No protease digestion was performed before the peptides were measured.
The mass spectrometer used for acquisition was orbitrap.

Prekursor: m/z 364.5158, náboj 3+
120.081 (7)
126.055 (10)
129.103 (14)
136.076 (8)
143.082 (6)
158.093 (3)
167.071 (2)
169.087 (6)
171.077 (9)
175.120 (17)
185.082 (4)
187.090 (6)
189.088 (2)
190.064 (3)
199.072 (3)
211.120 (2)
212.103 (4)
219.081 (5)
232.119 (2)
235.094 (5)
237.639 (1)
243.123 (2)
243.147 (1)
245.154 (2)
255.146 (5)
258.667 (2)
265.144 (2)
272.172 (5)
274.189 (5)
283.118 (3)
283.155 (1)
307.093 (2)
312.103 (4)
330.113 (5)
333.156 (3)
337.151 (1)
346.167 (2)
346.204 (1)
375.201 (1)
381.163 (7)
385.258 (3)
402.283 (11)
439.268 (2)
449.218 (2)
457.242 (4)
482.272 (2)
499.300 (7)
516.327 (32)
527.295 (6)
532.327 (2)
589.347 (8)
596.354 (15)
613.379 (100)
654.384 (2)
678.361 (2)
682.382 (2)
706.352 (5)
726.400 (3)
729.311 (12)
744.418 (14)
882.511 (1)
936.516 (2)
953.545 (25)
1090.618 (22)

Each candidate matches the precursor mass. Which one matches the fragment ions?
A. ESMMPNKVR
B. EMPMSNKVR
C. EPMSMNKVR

A, that is, ESMMPNKVR.

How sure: 0.99
Assigned peaks:
175.12 → y1+
274.19 → y2+
402.28 → y3+
516.33 → y4+
258.67 → y4++
613.38 → y5+
744.42 → y6+
158.09 → y1-NH3+
385.26 → y3-NH3+
499.30 → y4-NH3+
596.35 → y5-NH3+
199.07 → b2-H2O+
330.11 → b3-H2O+
189.09 → a2+
212.10 → internal-PN
219.08 → internal-SM
243.15 → internal-NK
439.27 → internal-PNKV
Further peaks fit a co-eluting peptide: HARHGFLPR, charge 3, m/z 364.21; its peaks: y2+ 272.17, y4+ 532.33, y5+ 589.35, b6+ 706.35, y7+ 882.51, y8+ 953.55